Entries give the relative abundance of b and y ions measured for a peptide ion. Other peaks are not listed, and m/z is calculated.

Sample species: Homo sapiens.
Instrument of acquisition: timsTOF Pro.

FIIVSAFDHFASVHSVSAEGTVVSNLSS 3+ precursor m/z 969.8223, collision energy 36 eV
306.166(404) = y3
374.244(868) = b3
420.209(454) = y4
473.312(414) = b4
507.241(272) = y5
606.309(419) = y6
705.378(399) = y7
778.450(596) = b7
786.404(429) = b14++
786.897(494) = y16++
806.425(227) = y8
830.413(797) = y17++
863.447(363) = y9
879.454(328) = b16++
922.970(343) = b17++
958.489(530) = b18++
992.490(126) = y10
1023.010(999) = b19++
1030.536(126) = b9
1051.521(515) = b20++
1102.045(172) = b21++
1139.043(464) = y22++
1150.559(318) = y12
1151.579(701) = b22++
1201.113(434) = b23++
1244.629(454) = b24++
1248.641(348) = b11
1267.612(323) = y25++
1301.651(469) = b25++
1401.708(252) = b27++

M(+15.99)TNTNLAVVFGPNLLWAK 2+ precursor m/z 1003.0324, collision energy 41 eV
218.150(762) = y2
249.090(805) = b2
363.133(970) = b3
404.229(395) = y3
464.181(338) = b4
517.313(798) = y4
578.224(503) = b5
630.397(359) = y5
691.308(783) = b6
762.345(999) = b7
841.493(690) = y7
861.413(683) = b8
898.515(769) = y8
960.482(302) = b9
1045.583(920) = y9
1107.550(417) = b10
1144.651(633) = y10
1164.572(331) = b11
1243.720(453) = y11
1314.757(582) = y12

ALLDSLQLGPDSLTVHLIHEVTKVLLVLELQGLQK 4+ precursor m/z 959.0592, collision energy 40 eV
275.171(475) = y2
413.239(55) = b4
445.277(333) = y4
500.271(906) = b5
573.336(506) = y5
613.356(549) = b6
627.395(586) = y11++
676.929(728) = y12++
686.420(413) = y6
741.414(561) = b7
815.462(999) = y7
841.035(302) = y15++
854.498(709) = b8
911.520(302) = b9
928.546(801) = y8
1027.615(456) = y9
1030.628(444) = y18++
1126.618(530) = b21++
1140.699(222) = y10

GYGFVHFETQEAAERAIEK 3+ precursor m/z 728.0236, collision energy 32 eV
221.092(844) = b2
276.155(875) = y2
278.114(829) = b3
425.182(558) = b4
460.277(775) = y4
508.772(891) = y9++
524.250(743) = b5
583.767(999) = b10++
616.378(403) = y5
623.325(643) = y11++
661.309(720) = b6
683.807(488) = b12++
687.847(960) = y12++
745.420(441) = y6
761.381(573) = y13++
808.378(387) = b7
816.457(627) = y7
829.910(589) = y14++
879.444(426) = y15++
887.495(565) = y8
937.420(472) = b8
952.979(449) = y16++
981.489(713) = y17++
1016.537(527) = y9
1038.468(697) = b9

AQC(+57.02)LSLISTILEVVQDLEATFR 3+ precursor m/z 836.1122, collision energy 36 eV
322.187(775) = y2
360.134(612) = b3
423.235(286) = y3
473.218(578) = b4
490.246(999) = y8++
494.272(140) = y4
539.780(466) = y9++
560.250(690) = b5
589.314(399) = y10++
623.315(427) = y5
653.836(802) = y11++
673.334(370) = b6
710.378(449) = y12++
736.399(348) = y6
786.418(62) = b7
851.426(758) = y7
873.450(163) = b8
974.498(556) = b9
979.484(376) = y8
1078.553(185) = y9
1087.582(67) = b10
1154.117(533) = y20++
1200.666(180) = b11
1306.664(376) = y11
1419.748(298) = y12
1532.832(466) = y13

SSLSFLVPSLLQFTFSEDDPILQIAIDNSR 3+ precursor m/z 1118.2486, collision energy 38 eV
376.194(705) = y3
458.746(495) = y8++
491.221(789) = y4
515.288(337) = y9++
522.256(999) = b5
571.830(386) = y10++
604.305(447) = y5
620.356(688) = y11++
635.340(425) = b6
675.342(596) = y6
734.408(202) = b7
735.383(337) = y13++
788.426(740) = y7
799.905(438) = y14++
831.461(158) = b8
843.421(342) = y15++
916.485(478) = y8
916.955(605) = y16++
918.493(241) = b9
967.479(324) = y17++
1029.569(44) = y9
1031.577(245) = b10
1041.013(579) = y18++
1105.042(530) = y19++
1144.661(245) = b11
1239.706(557) = y11
1272.720(329) = b12
1310.169(482) = y23++
1359.703(267) = y24++
1419.788(368) = b13
1469.759(131) = y13

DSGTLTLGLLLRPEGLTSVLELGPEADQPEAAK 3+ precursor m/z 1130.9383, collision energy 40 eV
515.282(391) = y5
528.254(487) = y10++
556.765(638) = y11++
643.341(427) = y6
688.351(231) = b7
734.370(683) = y14++
745.373(291) = b8
758.368(472) = y7
783.904(361) = y15++
829.405(45) = y8
858.457(211) = b9
962.541(999) = b19++
971.541(582) = b10
1055.500(216) = y10
1076.044(502) = y21++
1083.604(447) = b21++
1084.625(381) = b11
1112.522(808) = y11
1140.146(417) = b22++
1168.657(462) = b23++
1225.606(377) = y12
1240.726(45) = b12
1354.649(371) = y13
1459.298(151) = y28++
1467.733(316) = y14

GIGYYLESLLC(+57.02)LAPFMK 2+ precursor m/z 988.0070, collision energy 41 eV
522.274(694) = y4
554.261(999) = b5
593.312(883) = y5
796.388(545) = b7
979.510(652) = y8
1269.618(182) = b11
1421.753(165) = y12